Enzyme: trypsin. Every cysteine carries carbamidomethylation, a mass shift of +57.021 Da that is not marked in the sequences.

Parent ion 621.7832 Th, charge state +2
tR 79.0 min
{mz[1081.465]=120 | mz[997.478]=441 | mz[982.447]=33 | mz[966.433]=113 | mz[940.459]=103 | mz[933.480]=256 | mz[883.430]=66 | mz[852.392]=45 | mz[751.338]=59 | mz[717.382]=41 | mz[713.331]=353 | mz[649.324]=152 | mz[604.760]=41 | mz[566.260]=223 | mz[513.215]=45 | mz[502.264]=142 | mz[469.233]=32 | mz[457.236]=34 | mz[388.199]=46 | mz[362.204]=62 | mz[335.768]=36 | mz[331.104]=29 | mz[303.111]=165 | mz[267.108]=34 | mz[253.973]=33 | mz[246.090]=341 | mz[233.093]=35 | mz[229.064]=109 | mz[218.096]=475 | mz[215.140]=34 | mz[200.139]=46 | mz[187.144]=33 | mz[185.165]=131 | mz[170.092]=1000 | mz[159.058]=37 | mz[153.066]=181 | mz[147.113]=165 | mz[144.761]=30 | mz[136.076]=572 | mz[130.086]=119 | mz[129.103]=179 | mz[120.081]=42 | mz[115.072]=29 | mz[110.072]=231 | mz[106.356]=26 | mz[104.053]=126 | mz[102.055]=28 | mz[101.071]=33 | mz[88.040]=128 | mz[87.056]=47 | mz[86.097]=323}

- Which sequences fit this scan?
  1) NMGGGIFGM[+15.9949]GSAK: 0.99

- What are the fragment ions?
  * 147.113 = y1
* 362.204 = y4
* 566.260 = y6
* 713.331 = y7
* 883.430 = y9
* 940.459 = y10
* 997.478 = y11
* 246.090 = b2
* 303.111 = b3
* 129.103 = y1-H2O
* 130.086 = y1-NH3
* 200.139 = y2-H2O
* 502.264 = y6-CH4SO
* 933.480 = y11-CH4SO
* 229.064 = b2-NH3
* 513.215 = b6-NH3
* 87.056 = a1
* 218.096 = a2
* 86.097 = Imm-L/I
* 104.053 = Imm-M
* 120.081 = Imm-F

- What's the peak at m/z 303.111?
  Peak m/z 303.111 -> b3: the first 3 residues (NMG), charge 1+.